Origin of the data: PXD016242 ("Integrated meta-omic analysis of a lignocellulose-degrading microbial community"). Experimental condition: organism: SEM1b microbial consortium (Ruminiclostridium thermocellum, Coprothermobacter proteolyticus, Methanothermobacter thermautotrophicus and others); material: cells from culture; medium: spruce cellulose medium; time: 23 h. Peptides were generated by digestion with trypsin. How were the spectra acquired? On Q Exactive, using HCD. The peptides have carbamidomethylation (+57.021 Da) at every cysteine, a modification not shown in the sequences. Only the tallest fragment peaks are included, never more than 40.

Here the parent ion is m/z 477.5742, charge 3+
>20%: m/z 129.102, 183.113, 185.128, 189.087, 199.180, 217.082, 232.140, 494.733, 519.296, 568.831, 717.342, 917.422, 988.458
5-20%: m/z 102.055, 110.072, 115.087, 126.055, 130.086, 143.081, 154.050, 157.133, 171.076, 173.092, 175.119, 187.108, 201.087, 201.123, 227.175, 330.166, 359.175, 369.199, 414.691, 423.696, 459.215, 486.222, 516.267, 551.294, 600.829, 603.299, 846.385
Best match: SEIIAAENSFHGR [0.99]
Modifications: none; Monoisotopic mass: 1429.6950 Da; Error: +4.0 ppm; Bonds covered: 11 of 12; Source protein: Acetylornithine aminotransferase (argD, O27392); Neutral mass: 1429.701 Da
What each peak is: y1 at 175.12; y2 at 232.14; y3 at 369.20; y4 at 516.27; y5 at 603.30; y6 at 717.34; y6(2+) at 359.18; y7 at 846.39; y7(2+) at 423.70; y8 at 917.42; y8(2+) at 459.22; y9 at 988.46; y9(2+) at 494.73; b2 at 217.08; b3 at 330.17; y7-18(2+) at 414.69; y9-17(2+) at 486.22; a2 at 189.09; internal AA-28 at 115.09; internal AA at 143.08; internal IA-28 at 157.13; internal AE-28 at 173.09; internal IA at 185.13; internal II-28 at 199.18; internal AE at 201.09; internal II at 227.18; immonium E at 102.06; immonium H at 110.07